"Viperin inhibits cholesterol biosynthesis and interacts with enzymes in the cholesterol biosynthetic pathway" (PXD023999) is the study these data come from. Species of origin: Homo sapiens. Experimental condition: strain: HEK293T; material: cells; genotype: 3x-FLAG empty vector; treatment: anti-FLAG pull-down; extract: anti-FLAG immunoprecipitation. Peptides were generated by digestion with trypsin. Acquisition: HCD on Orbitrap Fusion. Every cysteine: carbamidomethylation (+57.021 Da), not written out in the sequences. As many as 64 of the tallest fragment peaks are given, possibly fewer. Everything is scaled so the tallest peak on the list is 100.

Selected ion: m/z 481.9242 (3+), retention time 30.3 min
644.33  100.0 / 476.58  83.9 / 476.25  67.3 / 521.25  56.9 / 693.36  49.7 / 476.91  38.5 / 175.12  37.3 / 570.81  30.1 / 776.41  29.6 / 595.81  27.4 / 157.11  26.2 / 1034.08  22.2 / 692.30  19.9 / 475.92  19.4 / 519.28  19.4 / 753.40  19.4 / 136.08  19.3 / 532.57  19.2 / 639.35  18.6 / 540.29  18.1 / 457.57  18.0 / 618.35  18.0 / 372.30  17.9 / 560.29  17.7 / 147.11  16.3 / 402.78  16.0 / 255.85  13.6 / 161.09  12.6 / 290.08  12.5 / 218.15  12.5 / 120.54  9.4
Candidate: RPAQSVNR(+14.02)GGMTR
Posterior probability: 90%
Monoisotopic mass: 1442.7525 Da
Precursor error: -1.2 ppm
Intensity explained: 58%
Species: Homo sapiens
Neutral mass: 1442.751 Da
Peak identities:
157.11  y1-18
175.12  y1
475.92  precursor-18(3+)
476.25  precursor-17(3+)
476.58  precursor-17(3+)+i
519.28  b10(2+)
521.25  y5
540.29  b5
560.29  y10(2+)
595.81  y11(2+)
639.35  b6
644.33  y12(2+)
753.40  b7